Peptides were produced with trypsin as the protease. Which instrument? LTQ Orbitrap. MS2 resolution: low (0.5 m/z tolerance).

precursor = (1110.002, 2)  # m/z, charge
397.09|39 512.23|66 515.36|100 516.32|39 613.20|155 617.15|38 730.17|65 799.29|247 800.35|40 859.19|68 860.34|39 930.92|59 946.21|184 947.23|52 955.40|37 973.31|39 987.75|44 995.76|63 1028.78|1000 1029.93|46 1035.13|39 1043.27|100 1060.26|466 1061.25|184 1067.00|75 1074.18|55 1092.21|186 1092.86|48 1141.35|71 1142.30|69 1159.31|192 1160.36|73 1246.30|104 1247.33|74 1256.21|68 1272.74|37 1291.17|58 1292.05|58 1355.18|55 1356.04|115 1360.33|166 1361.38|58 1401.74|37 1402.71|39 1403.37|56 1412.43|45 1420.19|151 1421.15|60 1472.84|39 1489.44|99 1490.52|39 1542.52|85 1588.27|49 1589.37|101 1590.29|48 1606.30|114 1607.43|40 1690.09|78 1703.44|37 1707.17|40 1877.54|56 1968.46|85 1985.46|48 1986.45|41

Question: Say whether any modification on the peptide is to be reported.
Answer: Yes. To be listed: carbamidomethylation on C5.

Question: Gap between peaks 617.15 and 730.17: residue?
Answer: That is a gap of 113.02, so it matches leucine or isoleucine (L/I) (residue mass 113.08).

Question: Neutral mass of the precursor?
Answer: A neutral mass of 2217.989 Da follows from (m/z − 1.00728) × 2.

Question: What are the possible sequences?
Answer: DLIDC[Carbamidomethyl]LENSVNFWTDYSK
Estimated probability: 0.99
Also possible: none found

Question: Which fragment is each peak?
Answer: y3 397.09; y4 512.23; y5 613.20; b5 617.15; b6 730.17; y6 799.29; y6 isotope 800.35; b7 859.19; b7 isotope 860.34; y7 946.21; y7 isotope 947.23; b8-H2O 955.40; b8 973.31; y16++ 995.76; b9-NH3 or y8-NH3 1043.27; y8 or b9 1060.26; y9 or b10 1159.31; y10 1246.30; y10 isotope 1247.33; b11-NH3 1256.21; y11 1360.33; y11 isotope 1361.38; b12-NH3 1403.37; b12 1420.19; b12 isotope 1421.15; y12 1489.44; y12 isotope 1490.52; b13-NH3 1589.37; b13-NH3 isotope 1590.29; b13 1606.30; b13 isotope 1607.43; y15 1877.54; b16-NH3 1968.46; b16 1985.46; b16 isotope 1986.45

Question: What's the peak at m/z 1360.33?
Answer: The annotation at m/z 1360.33 is y11, which stands for the last 11 residues (NSVNFWTDYSK), charge 1+.

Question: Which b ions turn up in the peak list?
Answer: b5, b6, b7, b8, b12, b13 and b16.